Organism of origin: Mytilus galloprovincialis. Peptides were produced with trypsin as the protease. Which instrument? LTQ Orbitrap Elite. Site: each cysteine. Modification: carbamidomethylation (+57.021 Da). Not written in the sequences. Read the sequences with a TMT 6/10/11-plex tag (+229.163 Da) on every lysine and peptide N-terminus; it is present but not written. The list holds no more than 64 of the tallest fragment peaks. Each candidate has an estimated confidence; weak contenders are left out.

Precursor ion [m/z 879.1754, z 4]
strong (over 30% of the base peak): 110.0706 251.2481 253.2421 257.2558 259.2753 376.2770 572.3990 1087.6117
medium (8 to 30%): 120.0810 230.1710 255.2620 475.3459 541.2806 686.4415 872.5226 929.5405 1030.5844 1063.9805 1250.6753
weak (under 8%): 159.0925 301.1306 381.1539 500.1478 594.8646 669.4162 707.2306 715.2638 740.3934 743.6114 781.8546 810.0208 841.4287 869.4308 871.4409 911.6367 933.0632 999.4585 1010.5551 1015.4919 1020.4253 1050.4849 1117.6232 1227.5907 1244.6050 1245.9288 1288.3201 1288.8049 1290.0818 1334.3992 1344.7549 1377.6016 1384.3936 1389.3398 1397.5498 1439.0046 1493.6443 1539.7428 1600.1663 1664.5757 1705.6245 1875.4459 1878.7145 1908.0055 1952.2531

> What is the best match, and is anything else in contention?
* EQGRGEEQTYGTGFNNEHYGTGWNPVK (prob. 0.99)

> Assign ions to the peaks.
110.0706	immonium H
120.0810	immonium F
159.0925	immonium W
230.1710	intact tag
301.1306	int(HY)
376.2770	y(1)
381.1539	int(NEH)
475.3459	y(2)
572.3990	y(3)
669.4162	y(4)-NH3
686.4415	y(4)
740.3934	b(5)-NH3
869.4308	b(6)-NH3
872.5226	y(5)
929.5405	y(6)
999.4585	b(16) 2+
1015.4919	b(7)
1030.5844	y(7)
1063.9805	b(17) 2+
1087.6117	y(8)
1227.5907	b(9)-NH3
1244.6050	b(9)
1250.6753	y(9)

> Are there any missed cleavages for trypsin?
Missed cleavages: 1; C-terminal to R4.